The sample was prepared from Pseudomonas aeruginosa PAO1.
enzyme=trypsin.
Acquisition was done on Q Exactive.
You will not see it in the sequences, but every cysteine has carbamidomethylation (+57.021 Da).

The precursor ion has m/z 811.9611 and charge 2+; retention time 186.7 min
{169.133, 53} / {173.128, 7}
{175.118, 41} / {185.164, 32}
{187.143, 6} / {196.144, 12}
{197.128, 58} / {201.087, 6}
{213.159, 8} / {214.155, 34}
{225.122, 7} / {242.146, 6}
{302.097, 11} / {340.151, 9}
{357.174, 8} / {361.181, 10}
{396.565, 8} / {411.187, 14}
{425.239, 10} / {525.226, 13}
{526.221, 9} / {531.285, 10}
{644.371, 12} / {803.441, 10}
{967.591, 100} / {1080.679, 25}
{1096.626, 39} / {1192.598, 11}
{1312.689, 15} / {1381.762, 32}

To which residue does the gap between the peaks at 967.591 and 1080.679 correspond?
For a gap of 113.088, the match is leucine or isoleucine (L/I), with residue mass 113.084.

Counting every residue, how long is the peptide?
15 residues in total.

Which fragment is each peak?
y1 +R: 175.118
y3 +GE: 361.181
y5 +IG: 531.285
y6 +I: 644.371
y9 +PLL: 967.591
y10 +L: 1080.679
y13 +DAD: 1381.762
b2 +QI: 242.146
b3 +D: 357.174
b2-17: 225.122
b3-17: 340.151
b4-17: 411.187
b5-18: 525.226
a2: 214.155
prec-17^2+: 803.441
internal DAD: 302.097

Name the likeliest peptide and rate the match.
QIDADLPLLIIGGER (99%)

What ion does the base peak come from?
The annotation at m/z 967.591 is y9, which stands for the last 9 residues (PLLIIGGER), charge 1+.

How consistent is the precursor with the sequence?
A theoretical m/z of 811.9592 puts the error at +2.3 ppm.

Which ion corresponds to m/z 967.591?
That's y9 at m/z 967.591, in other words the last 9 residues (PLLIIGGER), charge 1+.

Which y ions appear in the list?
y1, y3, y5, y6, y9, y10 and y13.